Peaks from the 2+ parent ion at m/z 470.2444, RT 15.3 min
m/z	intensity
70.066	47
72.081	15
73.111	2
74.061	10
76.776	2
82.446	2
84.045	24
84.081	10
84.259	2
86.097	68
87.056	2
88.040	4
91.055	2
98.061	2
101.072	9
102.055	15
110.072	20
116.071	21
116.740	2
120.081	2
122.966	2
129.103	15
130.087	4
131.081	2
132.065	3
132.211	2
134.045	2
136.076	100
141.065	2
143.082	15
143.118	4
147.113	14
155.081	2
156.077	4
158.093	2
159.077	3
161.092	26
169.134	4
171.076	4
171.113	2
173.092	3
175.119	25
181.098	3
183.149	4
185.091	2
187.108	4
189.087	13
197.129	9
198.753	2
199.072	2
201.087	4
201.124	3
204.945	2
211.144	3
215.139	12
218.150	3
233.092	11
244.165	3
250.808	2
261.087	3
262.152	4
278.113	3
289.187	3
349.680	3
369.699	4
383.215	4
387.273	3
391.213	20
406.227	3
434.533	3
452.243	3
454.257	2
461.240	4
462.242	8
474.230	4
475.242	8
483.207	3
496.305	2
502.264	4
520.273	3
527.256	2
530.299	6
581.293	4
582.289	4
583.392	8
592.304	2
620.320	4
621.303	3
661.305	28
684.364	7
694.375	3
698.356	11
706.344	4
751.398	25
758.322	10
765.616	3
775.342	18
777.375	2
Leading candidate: STGLQ[+0.9840]YAAK (uncertain, 60%); else STGLEYAAK (uncertain, 40%)
Explained peaks for the leading candidate: Imm-T 74.061, Imm-K-17 84.081, Imm-L/I 86.097, y1-18 129.103, y1-17 130.087, Imm-Y 136.076, y1 147.113, a2 161.092, b2-18 171.076, b2 189.087, y2-17 201.124, y2 218.150, y3 289.187, precursor-18^2 461.240, y5 581.293, y6 694.375, y7 751.398

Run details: Species: Homo sapiens. Recorded for this sample: run type: fraction series; strain: MHCC97H; material: cells; health: hepatocellular carcinoma; method: Q Exactive, data-dependent LC-MS/MS; fraction: fraction 19. The technique used to fragment the peptides was HCD.